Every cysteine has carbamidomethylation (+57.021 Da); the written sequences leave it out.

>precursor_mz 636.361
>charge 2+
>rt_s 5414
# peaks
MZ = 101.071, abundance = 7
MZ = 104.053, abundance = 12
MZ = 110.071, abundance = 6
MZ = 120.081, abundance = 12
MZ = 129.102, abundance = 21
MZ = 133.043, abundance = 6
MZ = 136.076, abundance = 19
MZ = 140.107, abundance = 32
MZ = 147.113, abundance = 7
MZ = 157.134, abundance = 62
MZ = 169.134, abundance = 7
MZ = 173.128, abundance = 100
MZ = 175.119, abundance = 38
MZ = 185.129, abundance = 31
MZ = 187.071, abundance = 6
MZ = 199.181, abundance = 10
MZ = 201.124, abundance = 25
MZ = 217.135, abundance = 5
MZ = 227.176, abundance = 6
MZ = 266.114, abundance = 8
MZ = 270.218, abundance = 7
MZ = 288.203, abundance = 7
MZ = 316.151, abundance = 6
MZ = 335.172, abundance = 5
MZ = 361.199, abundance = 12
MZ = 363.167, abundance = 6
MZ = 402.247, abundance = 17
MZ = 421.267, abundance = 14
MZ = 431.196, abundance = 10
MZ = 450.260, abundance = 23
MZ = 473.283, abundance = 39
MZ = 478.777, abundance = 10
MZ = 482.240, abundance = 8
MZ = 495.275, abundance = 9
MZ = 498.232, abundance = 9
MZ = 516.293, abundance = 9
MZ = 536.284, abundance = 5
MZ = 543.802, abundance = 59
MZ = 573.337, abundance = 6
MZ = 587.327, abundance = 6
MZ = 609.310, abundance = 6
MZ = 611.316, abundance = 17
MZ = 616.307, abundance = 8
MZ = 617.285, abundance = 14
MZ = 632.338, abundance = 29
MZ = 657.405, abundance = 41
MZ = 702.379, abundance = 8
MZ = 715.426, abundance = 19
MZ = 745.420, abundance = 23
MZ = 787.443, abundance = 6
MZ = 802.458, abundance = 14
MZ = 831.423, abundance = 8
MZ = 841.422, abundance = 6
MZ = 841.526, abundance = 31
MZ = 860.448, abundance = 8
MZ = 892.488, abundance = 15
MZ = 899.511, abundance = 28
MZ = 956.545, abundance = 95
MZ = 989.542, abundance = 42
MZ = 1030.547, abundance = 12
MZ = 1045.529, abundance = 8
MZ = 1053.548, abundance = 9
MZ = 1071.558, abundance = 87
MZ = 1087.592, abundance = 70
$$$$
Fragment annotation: 175.12 is y1, 288.20 is y2, 402.25 is y3, 473.28 is y4, 657.41 is y5, 841.53 is y6, 421.27 is y6(2+), 956.55 is y7, 478.78 is y7(2+), 1087.59 is y8, 185.13 is b2, 431.20 is b4, 157.13 is a2, 104.05 is imm M
Candidates:
- AIMDK[Propionyl]K[Propionyl]ANIR (0.90)
Modified residues: propionylation on K5 and propionylation on K6
Formula: C55H98N16O16S
Theoretical neutral mass: 1270.7067 Da
Explained intensity: 37%
Bond coverage: 8 of 9
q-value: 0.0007
From protein: Elongation factor 2 (EEF2, P13639)
Protein's organism: Homo sapiens
Neutral mass: 1270.707 Da
Order not shown by the fragments: A1-I2

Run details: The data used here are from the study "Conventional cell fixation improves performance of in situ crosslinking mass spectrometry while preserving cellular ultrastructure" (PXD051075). The study covers Escherichia coli and Homo sapiens. Experimental condition: strain: A549; material: cells; treatment: no fixation; dose: 1 mM labeling reagent; time: 30 min labeling; medium: Ham's F-12K with 10% FBS. Proteins were digested with trypsin. Mass spectrometer: Orbitrap Eclipse. Fragmentation method: HCD.